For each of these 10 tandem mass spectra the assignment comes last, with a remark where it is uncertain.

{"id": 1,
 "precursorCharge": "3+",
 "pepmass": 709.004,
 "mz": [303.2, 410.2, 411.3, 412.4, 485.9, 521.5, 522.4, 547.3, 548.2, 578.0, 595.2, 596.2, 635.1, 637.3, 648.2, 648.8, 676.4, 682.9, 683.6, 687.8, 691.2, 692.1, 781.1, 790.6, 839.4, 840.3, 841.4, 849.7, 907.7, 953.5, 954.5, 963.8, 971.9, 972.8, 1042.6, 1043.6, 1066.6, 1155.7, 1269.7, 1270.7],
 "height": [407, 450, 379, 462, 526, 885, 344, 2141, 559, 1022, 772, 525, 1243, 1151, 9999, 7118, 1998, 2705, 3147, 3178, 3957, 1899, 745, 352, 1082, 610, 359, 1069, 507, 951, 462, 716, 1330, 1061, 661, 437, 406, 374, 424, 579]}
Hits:
  QALDLYHFALNYEN[+0.9840]EAGR, 95%
Calculated mass: 2123.9912 Da
Ions assigned:
m/z 303.2: y3
m/z 410.2: b4-18
m/z 521.5: b9-18^2+
m/z 547.3: y5
m/z 548.2: y5 13C
m/z 578.0: b10-18^2+
m/z 635.1: b11-18^2+
m/z 676.4: y6
m/z 781.1: b13-18^2+
m/z 839.4: y7
m/z 840.3: y7 13C
m/z 849.7: y14^2+
m/z 953.5: y8
m/z 954.5: y8 13C
m/z 963.8: y16^2+
m/z 1042.6: b9-17
m/z 1043.6: b9-17 13C
m/z 1066.6: y9
m/z 1155.7: b10-17
m/z 1269.7: b11-17

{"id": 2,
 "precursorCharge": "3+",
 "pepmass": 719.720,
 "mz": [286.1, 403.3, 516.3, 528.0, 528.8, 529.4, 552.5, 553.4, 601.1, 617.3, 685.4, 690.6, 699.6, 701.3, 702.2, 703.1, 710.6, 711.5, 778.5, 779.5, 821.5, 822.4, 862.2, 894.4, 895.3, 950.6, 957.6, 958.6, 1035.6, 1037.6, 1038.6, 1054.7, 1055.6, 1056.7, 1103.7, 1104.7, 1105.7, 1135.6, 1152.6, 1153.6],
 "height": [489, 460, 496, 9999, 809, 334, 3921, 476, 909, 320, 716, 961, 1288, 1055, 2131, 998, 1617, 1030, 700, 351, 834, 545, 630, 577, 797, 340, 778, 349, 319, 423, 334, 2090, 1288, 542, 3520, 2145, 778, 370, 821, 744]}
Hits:
  [+57.0215]-TQQHILPEVPPVENFPVR, 35%
Ions assigned:
m/z 528.0: y9^2+
m/z 552.5: b9^2+
m/z 601.1: b10^2+
m/z 690.6: y12^2+
m/z 778.5: b6
m/z 779.5: b6 13C
m/z 957.6: y8
m/z 958.6: y8 13C
m/z 1037.6: y9-17
m/z 1038.6: y9-17 13C
m/z 1054.7: y9
m/z 1055.6: y9 13C
m/z 1103.7: b9
m/z 1104.7: b9 13C

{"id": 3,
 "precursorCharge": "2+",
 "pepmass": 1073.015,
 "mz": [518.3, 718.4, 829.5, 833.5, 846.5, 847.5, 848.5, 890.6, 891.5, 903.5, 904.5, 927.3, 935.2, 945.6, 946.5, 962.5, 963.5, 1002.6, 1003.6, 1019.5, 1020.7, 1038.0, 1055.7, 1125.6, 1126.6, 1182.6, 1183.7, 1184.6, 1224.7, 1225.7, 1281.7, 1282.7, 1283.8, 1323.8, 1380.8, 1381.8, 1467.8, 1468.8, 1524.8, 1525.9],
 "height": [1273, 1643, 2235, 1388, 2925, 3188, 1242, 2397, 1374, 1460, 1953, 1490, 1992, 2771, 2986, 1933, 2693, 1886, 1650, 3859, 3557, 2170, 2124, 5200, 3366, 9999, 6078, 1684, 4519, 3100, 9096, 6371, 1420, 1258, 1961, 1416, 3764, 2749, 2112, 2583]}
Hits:
  IYNTEGSVVYE[+57.0215]DSLELEK, 40%
  IYNTEGSVVYED[+57.0215]SLELEK, 25%
Ions assigned, assuming the first:
m/z 518.3: y4
m/z 718.4: y6
m/z 833.5: y7
m/z 846.5: b8-18
m/z 847.5: b8-17
m/z 848.5: b8-17 13C
m/z 935.2: y16^2+
m/z 945.6: b9-18
m/z 946.5: b9-17
m/z 963.5: b9
m/z 1002.6: y8-17
m/z 1019.5: y8
m/z 1182.6: y9
m/z 1183.7: y9 13C
m/z 1281.7: y10
m/z 1282.7: y10 13C
m/z 1380.8: y11
m/z 1381.8: y11 13C
m/z 1467.8: y12
m/z 1468.8: y12 13C
m/z 1524.8: y13

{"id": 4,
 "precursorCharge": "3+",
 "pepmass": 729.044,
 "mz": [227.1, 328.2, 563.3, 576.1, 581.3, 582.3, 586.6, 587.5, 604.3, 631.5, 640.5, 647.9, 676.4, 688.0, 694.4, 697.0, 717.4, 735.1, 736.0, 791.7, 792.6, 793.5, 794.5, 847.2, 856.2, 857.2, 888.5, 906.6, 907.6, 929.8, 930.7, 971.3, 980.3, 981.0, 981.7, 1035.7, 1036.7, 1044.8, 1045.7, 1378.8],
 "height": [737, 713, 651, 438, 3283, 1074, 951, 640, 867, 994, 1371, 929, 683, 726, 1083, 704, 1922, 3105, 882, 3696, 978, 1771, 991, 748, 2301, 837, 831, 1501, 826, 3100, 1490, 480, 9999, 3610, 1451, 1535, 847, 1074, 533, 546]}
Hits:
  PETFEIPQAHEIVIPSYSK, 99%
Calculated mass: 2184.1103 Da
Ions assigned:
m/z 227.1: b2
m/z 328.2: b3
m/z 563.3: y5-18
m/z 576.1: b10^2+
m/z 581.3: y5
m/z 582.3: y5 13C
m/z 604.3: b5
m/z 631.5: b11-18^2+
m/z 640.5: b11^2+
m/z 676.4: y6-18
m/z 688.0: b12-18^2+
m/z 694.4: y6
m/z 717.4: b6
m/z 735.1: y13^2+
m/z 791.7: y14^2+
m/z 793.5: y7
m/z 794.5: y7 13C
m/z 847.2: y15-18^2+
m/z 856.2: y15^2+
m/z 888.5: y8-18
m/z 906.6: y8
m/z 907.6: y8 13C
m/z 929.8: y16^2+
m/z 971.3: y17-18^2+
m/z 980.3: y17^2+
m/z 1035.7: y9
m/z 1036.7: y9 13C
m/z 1044.8: y18^2+

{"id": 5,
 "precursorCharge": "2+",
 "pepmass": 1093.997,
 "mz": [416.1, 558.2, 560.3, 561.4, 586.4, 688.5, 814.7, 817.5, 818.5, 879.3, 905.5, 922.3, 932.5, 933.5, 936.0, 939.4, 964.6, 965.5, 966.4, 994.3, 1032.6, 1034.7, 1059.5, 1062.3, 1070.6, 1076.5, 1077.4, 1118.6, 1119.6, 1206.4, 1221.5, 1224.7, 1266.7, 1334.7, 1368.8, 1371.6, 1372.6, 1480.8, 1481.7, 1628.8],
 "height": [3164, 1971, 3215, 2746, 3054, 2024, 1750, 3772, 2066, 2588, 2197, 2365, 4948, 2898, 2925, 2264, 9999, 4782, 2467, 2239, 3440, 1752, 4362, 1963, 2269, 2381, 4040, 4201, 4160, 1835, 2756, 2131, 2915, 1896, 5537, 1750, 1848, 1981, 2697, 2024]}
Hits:
  NSDLEFN[+0.9840]TFWDEKGNEIK, 55%
  NSDLEFNTFWDEKGN[+0.9840]EIK, 10%
Ions assigned, assuming the first:
m/z 560.3: y5
m/z 688.5: y6
m/z 814.7: y13^2+ or b13^2+
m/z 817.5: y7
m/z 818.5: y7 13C
m/z 879.3: y14^2+
m/z 905.5: b8-17
m/z 922.3: b8
m/z 932.5: y8
m/z 933.5: y8 13C
m/z 936.0: y15^2+
m/z 964.6: b16^2+
m/z 1118.6: y9
m/z 1481.7: y12
m/z 1628.8: y13

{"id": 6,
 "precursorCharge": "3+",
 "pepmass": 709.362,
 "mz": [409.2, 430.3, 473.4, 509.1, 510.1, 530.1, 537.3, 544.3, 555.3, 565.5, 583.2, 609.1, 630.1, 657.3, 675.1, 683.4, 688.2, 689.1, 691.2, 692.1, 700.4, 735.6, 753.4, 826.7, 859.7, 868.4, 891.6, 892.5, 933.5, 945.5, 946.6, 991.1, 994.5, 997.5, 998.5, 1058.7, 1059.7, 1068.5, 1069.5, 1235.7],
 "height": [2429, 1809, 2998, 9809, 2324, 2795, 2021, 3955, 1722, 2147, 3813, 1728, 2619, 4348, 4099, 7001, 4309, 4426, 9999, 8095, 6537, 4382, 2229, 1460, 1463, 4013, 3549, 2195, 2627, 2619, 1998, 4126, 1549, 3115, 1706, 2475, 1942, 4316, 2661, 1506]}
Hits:
  [+27.9949]-HLGVVGEC[+57.0215]NIQYALNPVSK, 35%
Ions assigned:
m/z 430.3: y4
m/z 544.3: y5
m/z 657.3: y6
m/z 735.6: b13^2+
m/z 891.6: y8
m/z 892.5: y8 13C
m/z 994.5: b9
m/z 1235.7: b11

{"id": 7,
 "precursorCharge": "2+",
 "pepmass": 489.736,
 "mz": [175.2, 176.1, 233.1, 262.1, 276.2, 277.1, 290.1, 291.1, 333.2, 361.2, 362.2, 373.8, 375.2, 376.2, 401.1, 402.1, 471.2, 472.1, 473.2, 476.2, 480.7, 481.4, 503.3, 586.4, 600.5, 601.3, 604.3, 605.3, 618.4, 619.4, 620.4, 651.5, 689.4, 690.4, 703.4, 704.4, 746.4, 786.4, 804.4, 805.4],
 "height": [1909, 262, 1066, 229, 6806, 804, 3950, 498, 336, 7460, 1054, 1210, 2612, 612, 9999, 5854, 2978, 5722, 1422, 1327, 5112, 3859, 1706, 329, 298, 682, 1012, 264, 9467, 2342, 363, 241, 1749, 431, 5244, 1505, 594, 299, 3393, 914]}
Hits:
  [+27.9949]-FGGADQVTR, 90%
Calculated mass: 977.4567 Da
Ions assigned:
m/z 175.2: y1
m/z 176.1: b1
m/z 233.1: b2
m/z 262.1: a3
m/z 276.2: y2
m/z 290.1: b3
m/z 333.2: a4
m/z 361.2: b4
m/z 362.2: b4 13C
m/z 373.8: y7^2+
m/z 375.2: y3
m/z 376.2: y3 13C
m/z 476.2: b5
m/z 480.7: precursor-18^2+
m/z 503.3: y4
m/z 586.4: b6-18
m/z 601.3: y5-17
m/z 604.3: b6
m/z 605.3: b6 13C
m/z 618.4: y5
m/z 619.4: y5 13C
m/z 689.4: y6
m/z 690.4: y6 13C
m/z 703.4: b7
m/z 704.4: b7 13C
m/z 746.4: y7
m/z 804.4: b8
m/z 805.4: b8 13C

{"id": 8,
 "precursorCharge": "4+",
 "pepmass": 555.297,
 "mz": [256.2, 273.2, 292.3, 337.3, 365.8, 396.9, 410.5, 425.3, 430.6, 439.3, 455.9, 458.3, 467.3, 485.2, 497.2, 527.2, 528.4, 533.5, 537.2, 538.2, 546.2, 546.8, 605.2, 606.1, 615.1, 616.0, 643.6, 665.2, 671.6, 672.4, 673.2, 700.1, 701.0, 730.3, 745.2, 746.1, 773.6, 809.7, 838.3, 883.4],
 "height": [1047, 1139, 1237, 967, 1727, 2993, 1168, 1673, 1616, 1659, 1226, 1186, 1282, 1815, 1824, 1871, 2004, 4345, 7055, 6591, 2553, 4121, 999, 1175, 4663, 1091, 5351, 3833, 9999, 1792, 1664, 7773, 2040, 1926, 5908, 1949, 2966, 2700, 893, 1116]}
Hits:
  [+57.0215]-SKLSQEFLYPHLNFPNVK, 15%
  SK[+57.0215]LSQEFLYPHLNFPNVK, 15%
  SKLSQE[+57.0215]FLYPHLNFPNVK, 5%
Ions assigned, assuming the first:
m/z 256.2: b2-17
m/z 273.2: b2
m/z 365.8: b6^2+
m/z 410.5: y10^3+
m/z 439.3: y4-18 or b7^2+
m/z 497.2: y12^3+
m/z 533.5: y9^2+
m/z 615.1: y10^2+
m/z 671.6: y11^2+
m/z 730.3: b6
m/z 745.2: y12^2+
m/z 809.7: y13^2+

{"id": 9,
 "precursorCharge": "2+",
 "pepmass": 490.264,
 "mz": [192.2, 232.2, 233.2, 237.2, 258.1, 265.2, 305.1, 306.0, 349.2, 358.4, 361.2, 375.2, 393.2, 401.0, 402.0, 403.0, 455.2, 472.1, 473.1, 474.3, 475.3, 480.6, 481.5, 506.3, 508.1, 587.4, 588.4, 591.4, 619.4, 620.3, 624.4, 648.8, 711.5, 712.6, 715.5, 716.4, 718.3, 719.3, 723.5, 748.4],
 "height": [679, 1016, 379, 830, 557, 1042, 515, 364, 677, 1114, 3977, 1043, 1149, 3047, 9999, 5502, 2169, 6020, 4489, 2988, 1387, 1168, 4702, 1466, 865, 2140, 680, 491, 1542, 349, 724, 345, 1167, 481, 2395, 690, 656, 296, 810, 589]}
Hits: no peptide assigned

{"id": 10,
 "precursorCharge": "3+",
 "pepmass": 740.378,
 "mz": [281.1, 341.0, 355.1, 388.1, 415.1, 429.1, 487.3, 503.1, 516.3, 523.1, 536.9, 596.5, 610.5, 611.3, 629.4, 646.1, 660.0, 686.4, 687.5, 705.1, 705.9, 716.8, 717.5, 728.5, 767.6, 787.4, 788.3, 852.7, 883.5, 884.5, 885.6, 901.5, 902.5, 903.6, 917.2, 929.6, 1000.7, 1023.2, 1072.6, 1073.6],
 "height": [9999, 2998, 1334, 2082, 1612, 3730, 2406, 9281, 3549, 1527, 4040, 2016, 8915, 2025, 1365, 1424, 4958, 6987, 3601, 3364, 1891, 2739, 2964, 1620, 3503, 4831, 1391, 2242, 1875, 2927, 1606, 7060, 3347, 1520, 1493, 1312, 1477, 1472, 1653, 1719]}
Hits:
  [+27.9949]-ELEHLHDAVFVNTGLQNVR, 55%
Ions assigned:
m/z 388.1: y3
m/z 487.3: b8^2+
m/z 516.3: y4
m/z 536.9: b9^2+
m/z 610.5: b10^2+
m/z 629.4: y5
m/z 660.0: b11^2+
m/z 686.4: y6
m/z 687.5: y6 13C
m/z 716.8: b12^2+ or y13^2+
m/z 767.6: b13^2+
m/z 787.4: y7 or b6
m/z 852.7: b15^2+
m/z 883.5: y8-18
m/z 884.5: y8-17 or b7-18
m/z 901.5: y8
m/z 1000.7: y9
m/z 1023.2: b18^2+
m/z 1072.6: b9

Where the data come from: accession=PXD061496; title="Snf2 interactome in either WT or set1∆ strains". Species: Saccharomyces cerevisiae. Digestion was done with trypsin. Acquisition instrument: Orbitrap Fusion. Fragment tolerance: 0.5 m/z.